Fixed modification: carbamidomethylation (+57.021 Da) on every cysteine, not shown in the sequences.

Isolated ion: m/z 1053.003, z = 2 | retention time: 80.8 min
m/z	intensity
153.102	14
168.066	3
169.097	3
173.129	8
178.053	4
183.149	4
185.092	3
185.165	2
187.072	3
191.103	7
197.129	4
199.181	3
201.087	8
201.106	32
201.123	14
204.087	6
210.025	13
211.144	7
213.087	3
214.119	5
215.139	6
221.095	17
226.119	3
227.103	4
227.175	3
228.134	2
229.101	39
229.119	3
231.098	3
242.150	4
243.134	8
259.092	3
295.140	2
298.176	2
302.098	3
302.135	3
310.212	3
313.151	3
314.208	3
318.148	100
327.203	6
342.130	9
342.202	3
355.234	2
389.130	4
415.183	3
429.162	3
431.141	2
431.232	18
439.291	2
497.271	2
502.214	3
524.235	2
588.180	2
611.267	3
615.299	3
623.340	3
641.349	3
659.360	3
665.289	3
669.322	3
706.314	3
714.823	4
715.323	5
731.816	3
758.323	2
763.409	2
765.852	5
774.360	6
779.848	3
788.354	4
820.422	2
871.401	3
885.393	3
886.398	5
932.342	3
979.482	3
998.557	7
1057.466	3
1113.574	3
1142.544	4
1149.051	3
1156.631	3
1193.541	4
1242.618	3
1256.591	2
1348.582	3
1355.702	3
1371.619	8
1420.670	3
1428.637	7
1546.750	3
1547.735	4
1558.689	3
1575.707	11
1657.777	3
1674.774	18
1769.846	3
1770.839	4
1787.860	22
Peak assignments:
221.10 y2
318.15 y3
431.23 y4
214.12 b2
327.20 b3
763.41 b7
979.48 b9
1142.54 b10
1256.59 b11
1371.62 b12
1428.64 b13
714.82 b13²⁺
1575.71 b14
788.35 b14²⁺
1674.77 b15
1787.86 b16
731.82 y13-NH3²⁺
706.31 b13-NH3²⁺
1558.69 b14-NH3
779.85 b14-NH3²⁺
1769.85 b16-H2O
1770.84 b16-NH3
183.15 internal LP-CO
187.07 internal GE
199.18 internal LI-CO
201.11 internal PM-CO
211.14 internal LP
227.18 internal LI
228.13 internal NL
229.10 internal PM
310.21 internal VLP
715.32 b13²⁺+i
Putative peptide: VNLIGEHTDYNDGFVLPMA [99%]
Modifications: none | Theoretical neutral mass: 2103.9935 Da | Explained intensity: 56% | Bond coverage: 12 of 18 | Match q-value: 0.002 | From protein: Galactokinase (PLOB_00005514, A0ABN8QF69) | Residues: 35-53

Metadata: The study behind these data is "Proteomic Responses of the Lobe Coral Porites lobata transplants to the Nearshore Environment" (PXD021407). Source species: Porites lobata. Recorded for this sample: material: coral fragment; extract: host S9 post-mitochondrial protein fraction, tryptic digest. The proteins underwent trypsin digestion. MS/MS on Q Exactive, fragmentation by HCD.